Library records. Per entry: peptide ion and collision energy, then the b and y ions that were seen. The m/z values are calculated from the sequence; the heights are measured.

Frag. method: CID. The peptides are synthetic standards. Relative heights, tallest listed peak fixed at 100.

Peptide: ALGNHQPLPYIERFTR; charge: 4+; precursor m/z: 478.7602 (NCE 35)
[175.119,0.2] [y1]
[185.128,3.5] [b2]
[212.121,0.1] [y3++]
[242.150,0.2] [b3]
[247.130,0.1] [b5++]
[274.492,0.1] [y6+++]
[276.167,0.2] [y2]
[290.172,0.2] [y4++]
[311.159,0.7] [b6++]
[328.847,0.1] [y7+++]
[356.193,0.2] [b4]
[359.685,1.6] [b7++]
[361.198,2.9] [y8+++]
[398.893,0.6] [y9+++]
[416.227,15.5] [b8++]
[423.235,0.4] [y3]
[431.243,1.3] [y10+++]
[464.754,1.7] [b9++]
[492.767,0.3] [y7++]
[493.252,0.7] [b5]
[497.269,0.2] [b13+++]
[519.616,1.2] [y12+++]
[541.293,41.6] [y8++]
[546.285,0.7] [b10++]
[546.291,0.7] [b14+++]
[576.637,100.0] [y14+++]
[579.336,0.9] [y4]
[579.974,0.5] [b15+++]
[597.835,0.6] [y9++]
[602.827,0.4] [b11++]
[614.332,5.5] [y15+++]
[621.310,0.6] [b6]
[646.362,5.1] [y10++]
[667.349,0.3] [b12++]
[708.379,0.1] [y5]
[710.391,0.6] [y11++]
[718.363,0.6] [b7]
[745.399,0.3] [b13++]
[778.920,0.1] [y12++]
[818.933,0.1] [b14++]
[821.463,0.1] [y6]
[831.447,0.7] [b8]
[864.452,0.1] [y14++]
[869.457,0.1] [b15++]
[920.995,0.1] [y15++]

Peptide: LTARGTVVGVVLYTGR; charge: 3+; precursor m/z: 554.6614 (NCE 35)
[175.119,1.0] [y1]
[215.139,0.7] [b2]
[232.140,6.8] [y2]
[250.153,0.5] [b5++]
[286.176,0.6] [b3]
[300.677,0.5] [b6++]
[305.171,2.5] [y5++]
[333.188,12.6] [y3]
[350.211,1.3] [b7++]
[354.706,3.8] [y6++]
[399.745,7.2] [b8++]
[428.256,4.1] [b9++]
[432.751,1.7] [y8++]
[442.277,3.2] [b4]
[477.790,40.2] [b10++]
[482.285,1.9] [y9++]
[496.251,71.8] [y4]
[499.299,1.9] [b5]
[527.324,100.0] [b11++]
[531.819,3.3] [y10++]
[582.343,0.9] [y11++]
[583.866,81.0] [b12++]
[600.346,2.0] [b6]
[609.336,42.9] [y5]
[665.398,21.1] [b13++]
[688.904,1.5] [y13++]
[699.415,3.6] [b7]
[708.404,17.4] [y6]
[715.922,28.0] [b14++]
[724.423,4.3] [y14++]
[744.433,6.1] [b15++]
[774.946,4.1] [y15++]
[798.483,4.2] [b8]
[807.472,0.8] [y7]
[855.505,3.3] [b9]
[864.494,3.0] [y8]
[954.573,6.7] [b10]
[963.562,0.6] [y9]
[1053.641,2.6] [b11]

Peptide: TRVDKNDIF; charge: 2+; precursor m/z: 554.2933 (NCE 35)
[166.086,2.6] [y1]
[258.156,4.5] [b2]
[279.170,3.9] [y2]
[318.671,0.5] [y5++]
[357.224,7.5] [b3]
[357.698,7.5] [b6++]
[376.185,0.4] [y6++]
[394.197,0.6] [y3]
[415.212,36.6] [b7++]
[471.754,100.0] [b8++]
[472.251,100.0] [b4]
[503.769,0.7] [y8++]
[508.240,2.3] [y4]
[600.346,9.7] [b5]
[636.335,2.5] [y5]
[714.389,6.9] [b6]
[751.362,1.2] [y6]
[829.416,13.1] [b7]
[850.430,1.6] [y7]
[942.500,2.2] [b8]

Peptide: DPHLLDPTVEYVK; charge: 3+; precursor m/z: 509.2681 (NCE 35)
[147.113,1.1] [y1]
[205.126,0.1] [y3++]
[213.087,3.0] [b2]
[232.119,0.5] [b4++]
[246.181,1.9] [y2]
[288.661,3.7] [b5++]
[319.181,16.9] [y5++]
[346.174,35.8] [b6++]
[350.146,2.6] [b3]
[369.705,2.8] [y6++]
[394.701,13.9] [b7++]
[409.245,27.1] [y3]
[418.232,100.0] [y7++]
[445.224,86.0] [b8++]
[463.230,3.9] [b4]
[475.745,21.8] [y8++]
[494.759,50.2] [b9++]
[532.287,1.3] [y9++]
[538.287,47.6] [y4]
[559.280,8.0] [b10++]
[576.314,21.0] [b5]
[588.829,1.4] [y10++]
[637.356,52.3] [y5]
[640.812,5.8] [b11++]
[657.359,8.1] [y11++]
[690.346,14.0] [b12++]
[691.341,57.4] [b6]
[738.403,10.4] [y6]
[788.394,2.6] [b7]
[835.456,14.5] [y7]
[889.441,8.4] [b8]
[950.483,1.5] [y8]
[988.510,0.4] [b9]

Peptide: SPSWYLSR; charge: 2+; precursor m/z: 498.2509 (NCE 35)
[175.119,4.2] [y1]
[185.092,19.6] [b2]
[262.151,15.8] [y2]
[269.653,0.3] [y4++]
[272.124,7.2] [b3]
[375.235,29.8] [y3]
[406.208,19.8] [y6++]
[454.735,53.8] [y7++]
[458.203,12.8] [b4]
[538.298,100.0] [y4]
[621.267,7.8] [b5]
[724.378,37.0] [y5]
[734.351,6.3] [b6]
[811.410,58.8] [y6]
[821.383,3.4] [b7]
[908.462,2.1] [y7]

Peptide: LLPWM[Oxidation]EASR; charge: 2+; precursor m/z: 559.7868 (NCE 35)
[175.119,0.1] [y1]
[227.175,2.7] [b2]
[262.151,0.3] [y2]
[305.137,0.1] [y5++]
[324.228,0.1] [b3]
[333.188,0.2] [y3]
[398.176,0.1] [y6++]
[446.703,100.0] [y7++]
[462.231,0.3] [y4]
[503.245,1.0] [y8++]
[510.307,0.2] [b4]
[609.266,0.6] [y5]
[657.343,0.1] [b5]
[786.385,0.1] [b6]
[795.345,0.6] [y6]
[857.423,0.4] [b7]
[892.398,14.0] [y7]
[944.455,0.2] [b8]
[1005.482,0.1] [y8]

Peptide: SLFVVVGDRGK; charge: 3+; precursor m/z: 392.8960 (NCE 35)
[147.113,0.1] [y1]
[201.123,7.9] [b2]
[204.134,0.1] [y2]
[266.646,0.1] [y5++]
[316.180,0.3] [y6++]
[348.192,1.1] [b3]
[360.235,0.4] [y3]
[365.714,2.3] [y7++]
[415.248,4.9] [y8++]
[447.260,0.3] [b4]
[475.262,0.5] [y4]
[488.782,100.0] [y9++]
[532.284,0.6] [y5]
[545.324,1.0] [y10++]
[546.329,0.3] [b5]
[631.352,0.3] [y6]
[645.397,0.1] [b6]
[702.419,0.1] [b7]
[730.421,0.2] [y7]
[817.445,0.1] [b8]

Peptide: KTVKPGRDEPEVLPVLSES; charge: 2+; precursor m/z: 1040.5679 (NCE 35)
[322.124,0.4] [y3]
[329.218,1.4] [b3]
[435.209,3.3] [y4]
[457.313,9.4] [b4]
[506.283,0.6] [b9++]
[534.277,0.6] [y5]
[554.366,1.3] [b5]
[611.388,1.0] [b6]
[619.330,0.7] [b11++]
[631.330,40.7] [y6]
[668.865,3.5] [b12++]
[725.407,17.2] [b13++]
[735.378,0.4] [y13++]
[744.414,17.2] [y7]
[763.888,0.3] [y14++]
[767.489,4.7] [b7]
[773.933,9.8] [b14++]
[812.415,2.2] [y15++]
[823.467,37.0] [b15++]
[843.482,1.2] [y8]
[876.462,9.2] [y16++]
[880.009,60.8] [b16++]
[882.516,33.6] [b8]
[923.525,21.6] [b17++]
[925.997,6.7] [y17++]
[972.525,1.2] [y9]
[976.520,17.0] [y18++]
[988.047,83.2] [b18++]
[1011.558,32.2] [b9]
[1069.578,12.0] [y10]
[1108.611,1.4] [b10]
[1198.620,8.6] [y11]
[1237.654,10.6] [b11]
[1313.647,0.7] [y12]
[1336.722,32.7] [b12]
[1449.806,100.0] [b13]
[1469.748,1.2] [y13]
[1526.770,3.4] [y14]
[1546.859,0.4] [b14]
[1623.822,53.2] [y15]
[1645.927,2.5] [b15]
[1751.917,3.6] [y16]
[1759.011,0.7] [b16]
[1846.043,0.2] [b17]
[1850.986,2.1] [y17]
[1952.033,0.2] [y18]

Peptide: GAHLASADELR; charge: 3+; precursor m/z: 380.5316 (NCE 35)
[129.066,0.2] [b2]
[144.605,0.1] [y2++]
[175.119,8.4] [y1]
[190.108,0.1] [b4++]
[209.126,2.4] [y3++]
[225.627,3.9] [b5++]
[266.640,56.5] [y4++]
[269.143,7.1] [b6++]
[288.203,40.4] [y2]
[302.158,32.8] [y5++]
[304.661,57.5] [b7++]
[345.674,13.5] [y6++]
[362.175,47.2] [b8++]
[379.209,0.2] [b4]
[417.246,64.4] [y3]
[426.696,24.9] [b9++]
[437.735,0.5] [y8++]
[450.246,18.4] [b5]
[483.238,3.6] [b10++]
[506.265,0.8] [y9++]
[532.273,100.0] [y4]
[537.278,26.2] [b6]
[603.310,9.5] [y5]
[608.315,22.6] [b7]
[690.342,2.1] [y6]
[723.342,4.3] [b8]
[761.379,0.1] [y7]
[852.385,1.3] [b9]

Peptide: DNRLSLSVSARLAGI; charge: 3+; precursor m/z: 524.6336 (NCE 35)
[189.123,7.2] [y2]
[230.077,0.5] [b2]
[250.135,0.3] [b4++]
[260.160,2.6] [y3]
[265.176,0.2] [y5++]
[293.651,0.6] [b5++]
[344.211,4.1] [y7++]
[350.193,1.4] [b6++]
[373.245,2.2] [y4]
[386.178,1.0] [b3]
[393.709,14.9] [b7++]
[393.745,14.9] [y8++]
[437.261,5.3] [y9++]
[443.243,19.0] [b8++]
[486.759,36.9] [b9++]
[493.803,6.7] [y10++]
[499.262,6.2] [b4]
[529.346,0.6] [y5]
[586.294,1.7] [b5]
[593.861,1.9] [y12++]
[600.328,29.9] [b11++]
[600.383,29.9] [y6]
[656.870,7.6] [b12++]
[687.415,26.2] [y7]
[692.389,100.0] [b13++]
[699.378,3.0] [b6]
[720.900,33.3] [b14++]
[728.933,1.6] [y14++]
[786.410,4.4] [b7]
[786.483,4.4] [y8]
[873.515,0.8] [y9]
[885.479,1.8] [b8]
[972.511,0.4] [b9]
[1043.548,0.1] [b10]

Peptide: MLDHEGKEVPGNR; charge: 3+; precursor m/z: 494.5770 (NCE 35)
[175.119,0.8] [y1]
[222.122,22.6] [y4++]
[245.132,3.8] [b2]
[249.112,0.4] [b4++]
[271.656,1.9] [y5++]
[289.162,0.9] [y2]
[313.634,0.1] [b5++]
[336.177,11.9] [y6++]
[342.145,0.5] [b6++]
[346.183,6.4] [y3]
[360.159,2.2] [b3]
[400.225,0.7] [y7++]
[428.735,10.3] [y8++]
[443.236,100.0] [y4]
[470.713,13.3] [b8++]
[542.305,6.4] [y5]
[561.786,2.6] [y10++]
[597.285,0.3] [b11++]
[626.260,4.5] [b5]
[654.306,0.4] [b12++]
[671.347,7.8] [y6]
[683.282,2.0] [b6]
[799.442,0.2] [y7]
[811.377,2.3] [b7]
[856.464,0.4] [y8]
[940.419,0.7] [b8]
[1039.488,1.2] [b9]
[1193.562,0.1] [b11]